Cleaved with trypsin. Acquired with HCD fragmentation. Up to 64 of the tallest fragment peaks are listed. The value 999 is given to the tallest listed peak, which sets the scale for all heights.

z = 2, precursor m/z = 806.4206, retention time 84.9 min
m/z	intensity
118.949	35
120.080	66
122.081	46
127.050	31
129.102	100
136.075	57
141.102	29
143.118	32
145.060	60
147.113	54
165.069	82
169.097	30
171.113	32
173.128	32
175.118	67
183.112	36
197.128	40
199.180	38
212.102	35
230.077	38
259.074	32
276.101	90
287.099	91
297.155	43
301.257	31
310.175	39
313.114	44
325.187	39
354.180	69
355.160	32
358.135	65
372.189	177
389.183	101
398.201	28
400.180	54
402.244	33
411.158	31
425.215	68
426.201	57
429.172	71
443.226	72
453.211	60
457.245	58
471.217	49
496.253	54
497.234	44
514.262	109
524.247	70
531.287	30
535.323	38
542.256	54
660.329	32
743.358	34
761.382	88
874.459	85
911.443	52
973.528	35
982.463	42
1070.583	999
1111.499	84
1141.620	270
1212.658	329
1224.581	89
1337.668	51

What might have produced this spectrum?
GDRAAAPVLTEENLR (prob. 0.90)

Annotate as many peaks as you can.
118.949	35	n/a
120.080	66	n/a
122.081	46	n/a
127.050	31	n/a
129.102	100	n/a
136.075	57	n/a
141.102	29	internal-AP-CO
143.118	32	n/a
145.060	60	a2+
147.113	54	n/a
165.069	82	n/a
169.097	30	internal-AP
171.113	32	n/a
173.128	32	n/a
175.118	67	y1+
183.112	36	n/a
197.128	40	internal-PV
199.180	38	n/a
212.102	35	n/a
230.077	38	n/a
259.074	32	n/a
276.101	90	n/a
287.099	91	n/a
297.155	43	n/a
301.257	31	n/a
310.175	39	n/a
313.114	44	n/a
325.187	39	n/a
354.180	69	n/a
355.160	32	n/a
358.135	65	n/a
372.189	177	n/a
389.183	101	n/a
398.201	28	n/a
400.180	54	n/a
402.244	33	y3+
411.158	31	n/a
425.215	68	n/a
426.201	57	n/a
429.172	71	n/a
443.226	72	n/a
453.211	60	n/a
457.245	58	n/a
471.217	49	n/a
496.253	54	n/a
497.234	44	n/a
514.262	109	y4-NH3+
524.247	70	n/a
531.287	30	y4+
535.323	38	n/a
542.256	54	n/a
660.329	32	y5+
743.358	34	n/a
761.382	88	y6+
874.459	85	y7+
911.443	52	n/a
973.528	35	y8+
982.463	42	n/a
1070.583	999	y9+
1111.499	84	n/a
1141.620	270	y10+
1212.658	329	y11+
1224.581	89	n/a
1337.668	51	n/a

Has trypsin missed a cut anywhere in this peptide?
Count: 1. Location: after R3.